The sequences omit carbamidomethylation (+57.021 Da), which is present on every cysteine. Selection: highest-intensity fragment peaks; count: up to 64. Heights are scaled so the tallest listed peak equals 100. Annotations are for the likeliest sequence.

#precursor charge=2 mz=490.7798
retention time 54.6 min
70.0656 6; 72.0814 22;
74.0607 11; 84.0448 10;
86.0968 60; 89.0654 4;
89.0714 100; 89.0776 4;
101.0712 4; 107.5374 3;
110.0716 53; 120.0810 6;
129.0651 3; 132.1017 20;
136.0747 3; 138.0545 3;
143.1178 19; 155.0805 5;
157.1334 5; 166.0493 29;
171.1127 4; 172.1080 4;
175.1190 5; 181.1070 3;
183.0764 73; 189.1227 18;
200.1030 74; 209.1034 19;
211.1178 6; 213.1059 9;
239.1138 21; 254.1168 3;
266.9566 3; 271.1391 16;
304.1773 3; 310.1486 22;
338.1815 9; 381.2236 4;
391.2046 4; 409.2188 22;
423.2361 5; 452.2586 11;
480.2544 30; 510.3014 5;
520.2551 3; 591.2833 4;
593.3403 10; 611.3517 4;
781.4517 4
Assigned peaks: y1 +L at 132.10 | y2 +G at 189.12 | y5 +HAL at 510.30 | y6 +T at 611.35 | y8 +AV at 781.45 | b2 +AQ at 200.10 | b3 +A at 271.14 | y2-H2O at 171.11 | y6-H2O at 593.34 | b2-NH3 at 183.08 | b6-NH3 at 591.28 | a2 at 172.11 | internal HA-CO at 181.11 | internal HA at 209.10 | internal TH-CO at 211.12 | internal TH at 239.11 | internal THA at 310.15 | internal VTH at 338.18 | internal AVTH at 409.22 | internal THAL at 423.24 | imm. V at 72.08 | imm. T at 74.06 | imm. Q-NH3 at 84.04 | imm. L/I at 86.10 | imm. Q at 101.07 | imm. H at 110.07
Peptide: AQAVTHALGL (prob. 99%)
Modified residues: none | Molecular formula: C43H73N13O13 | Calculated monoisotopic mass: 979.5451 Da | Intensity explained: 65% | Cleavages seen: 6 of 9 | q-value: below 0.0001 | Neutral mass: 979.545 Da | Order not fixed by the main ion series: A1-Q2, H6-L8

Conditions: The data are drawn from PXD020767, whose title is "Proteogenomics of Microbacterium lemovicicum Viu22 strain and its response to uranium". Species of origin: Microbacterium sp. LEw-1055. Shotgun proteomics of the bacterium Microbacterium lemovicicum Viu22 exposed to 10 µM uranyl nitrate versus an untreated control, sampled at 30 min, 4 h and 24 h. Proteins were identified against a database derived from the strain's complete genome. The sample: strain: Viu22. Proteins were proteolysed with trypsin. Instrument = Q Exactive HF.